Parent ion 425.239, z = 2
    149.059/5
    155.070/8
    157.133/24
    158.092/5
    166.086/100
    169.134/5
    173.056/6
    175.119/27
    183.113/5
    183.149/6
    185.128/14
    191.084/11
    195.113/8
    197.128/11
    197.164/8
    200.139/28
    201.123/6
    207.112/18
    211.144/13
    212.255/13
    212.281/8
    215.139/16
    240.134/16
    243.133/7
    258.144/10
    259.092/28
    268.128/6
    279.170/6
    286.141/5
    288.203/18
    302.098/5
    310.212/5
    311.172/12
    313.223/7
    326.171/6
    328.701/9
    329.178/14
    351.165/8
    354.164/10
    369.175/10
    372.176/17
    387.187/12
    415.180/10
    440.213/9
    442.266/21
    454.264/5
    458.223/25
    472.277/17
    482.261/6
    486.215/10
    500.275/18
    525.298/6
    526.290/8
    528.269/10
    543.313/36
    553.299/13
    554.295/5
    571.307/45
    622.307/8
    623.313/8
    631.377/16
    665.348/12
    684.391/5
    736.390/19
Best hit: IAKEEIF [high, 98%]
Modifications: none | Intensity explained: 46% | Backbone bonds with an ion: 6 of 6 | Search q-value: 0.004 | Observed mass: 848.463 Da | Cleavage: one end was not made by the enzyme | Order taken from the database: none
Annotated peaks:
166.086	y1
571.307	b5
543.313	a5
458.223	int AKEE
157.133	a2
442.266	b4
736.390	y6
372.176	int EEI
185.128	b2
329.178	int AKE
553.299	b5-H2O
311.172	int AKE-H2O
387.187	int KEE
665.348	y5
369.175	int KEE-H2O
354.164	int EEI-H2O
313.223	b3
279.170	y2
684.391	b6

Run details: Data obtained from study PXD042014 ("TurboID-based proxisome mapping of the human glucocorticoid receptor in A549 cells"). Sample origin: Homo sapiens. Sample details: strain: A549; material: cells; extract: streptavidin pull-down of biotinylated proteins. Proteins were proteolysed with trypsin. Spectra were acquired by HCD fragmentation; the instrument was Q Exactive HF.